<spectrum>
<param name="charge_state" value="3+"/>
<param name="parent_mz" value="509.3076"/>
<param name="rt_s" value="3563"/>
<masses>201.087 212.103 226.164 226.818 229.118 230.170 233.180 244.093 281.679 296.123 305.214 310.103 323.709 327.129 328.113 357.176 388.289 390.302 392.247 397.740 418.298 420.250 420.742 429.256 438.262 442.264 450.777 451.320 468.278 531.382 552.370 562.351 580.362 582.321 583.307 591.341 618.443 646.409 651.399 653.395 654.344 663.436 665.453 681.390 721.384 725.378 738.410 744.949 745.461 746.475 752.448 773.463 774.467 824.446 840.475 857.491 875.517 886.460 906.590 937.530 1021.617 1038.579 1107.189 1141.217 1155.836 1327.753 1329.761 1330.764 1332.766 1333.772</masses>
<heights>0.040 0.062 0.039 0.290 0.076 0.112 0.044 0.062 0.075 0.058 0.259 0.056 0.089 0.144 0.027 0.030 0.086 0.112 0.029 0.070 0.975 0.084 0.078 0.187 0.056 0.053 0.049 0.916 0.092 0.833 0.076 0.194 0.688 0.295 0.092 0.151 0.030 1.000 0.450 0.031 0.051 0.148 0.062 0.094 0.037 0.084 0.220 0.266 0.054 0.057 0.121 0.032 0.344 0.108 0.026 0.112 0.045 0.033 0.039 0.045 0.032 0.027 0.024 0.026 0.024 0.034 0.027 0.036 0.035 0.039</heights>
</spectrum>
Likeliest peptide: [TMTpro]-LLDQTAEK[TMTpro]
Match confidence: 0.99
Other possibilities: none
PTMs: a TMTpro tag on the N-terminus and a TMTpro tag on K8
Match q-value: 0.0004
From protein: Sigma factor sigB regulation protein rsbU (rsbU, Q6MKI6)
Taxon: Bdellovibrio bacteriovorus
Measured neutral mass: 1524.901 Da
Order taken from the database: none
Assignments: 646.409 b3+, 418.298 b1+, 451.320 y1+, 531.382 b2+, 580.362 y2+, 651.399 y3+, 774.467 b4+, 305.214 cleaved tag, 562.351 y2-H2O+, 752.448 y4+, 390.302 a1+, 229.118 internal LD, 281.679 y2-H2O++, 244.093 internal DQ, 746.475 a4+, 875.517 b5+, 201.087 internal AE, 226.164 y1++, 357.176 internal LDQ

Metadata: Sample: Bdellovibrio bacteriovorus HD100. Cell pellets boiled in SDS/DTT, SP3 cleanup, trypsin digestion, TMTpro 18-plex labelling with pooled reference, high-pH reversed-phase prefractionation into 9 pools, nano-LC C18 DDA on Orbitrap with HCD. Experimental condition: strain: HD100 and K-12 MG1655; material: cell pellet; genotype: wild type; medium: Ca/HEPES buffer. The proteins were cleaved with trypsin. These spectra were measured on Orbitrap Fusion Lumos.